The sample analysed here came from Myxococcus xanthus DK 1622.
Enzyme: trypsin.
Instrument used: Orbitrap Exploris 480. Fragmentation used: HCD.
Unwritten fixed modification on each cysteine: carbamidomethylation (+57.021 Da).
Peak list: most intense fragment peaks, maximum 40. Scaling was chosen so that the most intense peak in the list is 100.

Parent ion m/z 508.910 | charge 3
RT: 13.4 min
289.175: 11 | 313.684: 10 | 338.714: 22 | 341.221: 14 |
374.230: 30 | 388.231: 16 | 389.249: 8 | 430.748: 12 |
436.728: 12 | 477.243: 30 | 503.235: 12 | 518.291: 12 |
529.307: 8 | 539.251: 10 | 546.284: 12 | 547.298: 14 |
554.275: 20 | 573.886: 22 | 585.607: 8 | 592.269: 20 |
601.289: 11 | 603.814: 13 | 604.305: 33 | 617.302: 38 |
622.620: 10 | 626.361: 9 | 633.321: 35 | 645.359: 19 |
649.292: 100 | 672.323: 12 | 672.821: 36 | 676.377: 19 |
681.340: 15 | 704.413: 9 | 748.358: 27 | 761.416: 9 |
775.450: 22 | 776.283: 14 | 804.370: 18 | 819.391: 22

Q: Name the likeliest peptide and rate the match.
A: YQDIDEKN(deam)ETLR
Posterior probability: 0.99

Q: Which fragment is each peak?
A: 389.249 is y3, 518.291 is y4, 633.321 is y5, 761.416 is y6, 617.302 is y10++, 681.340 is y11++, 436.728 is y7-H2O++, 672.323 is y11-H2O++, 672.821 is y11-NH3++, 503.235 is precursor-NH3+++

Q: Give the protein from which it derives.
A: Fic family protein (MXAN_2985, Q1D829), residues 44 to 55.